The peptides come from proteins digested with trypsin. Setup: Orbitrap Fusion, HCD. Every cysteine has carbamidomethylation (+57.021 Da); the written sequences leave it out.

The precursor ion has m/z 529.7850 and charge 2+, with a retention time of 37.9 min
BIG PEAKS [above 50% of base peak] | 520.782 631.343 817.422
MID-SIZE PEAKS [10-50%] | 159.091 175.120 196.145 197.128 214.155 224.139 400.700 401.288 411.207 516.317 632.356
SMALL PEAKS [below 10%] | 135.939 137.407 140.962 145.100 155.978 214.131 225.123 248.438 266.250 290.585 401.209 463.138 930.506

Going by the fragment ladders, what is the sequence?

Precursor: m/z 529.7850; charge: 2+; neutral mass: 1057.555 Da.

With water plus a proton (19.018) as the starting point, the y ladder from the C-terminus reads:
y1 175.120: +156.102 = R
y3 401.288: +226.168 = tentatively L/I + L/I
y4 516.317: +115.029 = D
y5 631.343: +115.026 = D
y6 817.422: +186.079 = W
y7 930.506: +113.084 = L/I
Taking the last y ion from MH+ leaves 128.06 = Q

Reading, N- to C-terminus: QLWDD{226.168}R (unresolved stretches are given as masses). Read L as L or I.

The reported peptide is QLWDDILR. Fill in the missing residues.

226.168: IL, 226.168 by calculation
Calculated mass 1057.556 Da; observed 1057.555 Da.

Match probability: 99%
Marked peaks:
immonium W: 159.091
y_1: 175.120
a_2: 214.155
b_2-H2O: 224.139
b_2-NH3: 225.123
y_6-NH3^2: 400.700
y_3: 401.288
b_3-NH3: 411.207
y_4: 516.317
parent-H2O^2: 520.782
y_5: 631.343
y_6: 817.422
y_7: 930.506